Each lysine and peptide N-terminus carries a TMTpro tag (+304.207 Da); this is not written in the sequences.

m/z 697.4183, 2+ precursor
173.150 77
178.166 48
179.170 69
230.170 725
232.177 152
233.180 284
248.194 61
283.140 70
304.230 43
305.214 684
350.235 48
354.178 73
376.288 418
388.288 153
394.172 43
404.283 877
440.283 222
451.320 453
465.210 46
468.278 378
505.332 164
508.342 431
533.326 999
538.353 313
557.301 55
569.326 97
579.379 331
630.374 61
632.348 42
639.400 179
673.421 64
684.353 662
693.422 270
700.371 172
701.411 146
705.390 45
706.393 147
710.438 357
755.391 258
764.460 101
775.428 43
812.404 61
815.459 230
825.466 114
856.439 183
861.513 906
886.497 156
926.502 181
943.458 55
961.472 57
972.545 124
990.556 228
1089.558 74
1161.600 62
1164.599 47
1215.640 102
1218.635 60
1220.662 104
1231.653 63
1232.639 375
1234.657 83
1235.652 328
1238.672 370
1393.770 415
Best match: VEPANAGK (99%)
Modifications: only the fixed ones
Formula: C49[13C]14H106N12[15N]4O18
Theoretical neutral mass: 1392.8222 Da
Bond coverage: 7 of 7
Protein match: Titin (TTN, Q8WZ42)
Protein's organism: Homo sapiens
Fragment annotation: b2 = 533.33, y6 = 861.51, b1 = 404.28, whole tag = 305.21, y1 = 451.32, y2 = 508.34, a1 = 376.29, y3 = 579.38, y4 = 693.42, b5 = 815.46, y7 = 990.56, a2 = 505.33, b6 = 886.50, b4 = 701.41, y7-H2O = 972.55, y5 = 764.46, PANA internal = 354.18, PAN internal = 283.14, a4 = 673.42, b3 = 630.37

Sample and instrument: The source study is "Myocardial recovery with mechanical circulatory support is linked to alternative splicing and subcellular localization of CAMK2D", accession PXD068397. In terms of species, the sample is from Homo sapiens. The digesting enzyme was trypsin. Data acquired on Q Exactive HF-X. Fragments with a clear isotope pattern were recalculated as singly charged ions.